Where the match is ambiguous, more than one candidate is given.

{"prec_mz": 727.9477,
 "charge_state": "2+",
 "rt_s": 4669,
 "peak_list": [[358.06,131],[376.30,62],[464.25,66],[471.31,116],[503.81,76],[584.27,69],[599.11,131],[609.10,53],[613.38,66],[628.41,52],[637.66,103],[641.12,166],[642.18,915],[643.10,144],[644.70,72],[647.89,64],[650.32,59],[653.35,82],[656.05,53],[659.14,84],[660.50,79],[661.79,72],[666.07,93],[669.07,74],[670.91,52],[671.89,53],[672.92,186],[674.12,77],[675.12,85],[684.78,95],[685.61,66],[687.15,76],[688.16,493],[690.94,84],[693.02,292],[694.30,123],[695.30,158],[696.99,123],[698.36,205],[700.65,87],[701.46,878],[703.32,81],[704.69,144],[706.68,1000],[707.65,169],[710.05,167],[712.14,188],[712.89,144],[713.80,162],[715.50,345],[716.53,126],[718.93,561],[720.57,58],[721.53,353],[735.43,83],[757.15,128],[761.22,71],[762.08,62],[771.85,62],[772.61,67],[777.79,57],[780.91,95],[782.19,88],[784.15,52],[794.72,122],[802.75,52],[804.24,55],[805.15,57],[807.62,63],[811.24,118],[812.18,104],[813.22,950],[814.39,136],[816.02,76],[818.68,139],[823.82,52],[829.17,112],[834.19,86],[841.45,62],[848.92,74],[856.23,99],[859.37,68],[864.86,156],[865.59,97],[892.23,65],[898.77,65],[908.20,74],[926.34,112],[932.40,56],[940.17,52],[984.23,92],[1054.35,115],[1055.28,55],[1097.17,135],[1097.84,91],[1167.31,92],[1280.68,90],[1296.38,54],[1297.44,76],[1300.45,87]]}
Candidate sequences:
1. (tmt)-QLQVDLQILR (confidence 99%)
Modifications: a TMT 6/10/11-plex tag on the N-terminus; Chemical formula: C62[13C]4H116N17[15N]O18; Error: -0.8 ppm; Explained intensity: 29%; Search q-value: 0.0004; Source protein: Microtubule-actin cross-linking factor 1, isoforms 1/2/3/4 (Macf1, Q9QXZ0); Precursor neutral mass: 1453.881 Da
Assignments:
* 358.06 = b1
* 471.31 = b2
* 599.11 = b3
* 642.18 = y5
* 643.10 = y5 isotope
* 698.36 = b4
* 718.93 = prec-H2O++
* 757.15 = y6
* 813.22 = b5
* 814.39 = b5 isotope
* 856.23 = y7
* 908.20 = b6-H2O
* 926.34 = b6
* 984.23 = y8
* 1054.35 = b7
* 1055.28 = b7 isotope
* 1167.31 = b8
* 1280.68 = b9

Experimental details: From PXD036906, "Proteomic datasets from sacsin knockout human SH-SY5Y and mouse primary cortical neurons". This sample is of Mus musculus origin. The enzyme used for digestion was trypsin. The experiment used CID for fragmentation. MS2 resolution: low (0.5 m/z tolerance).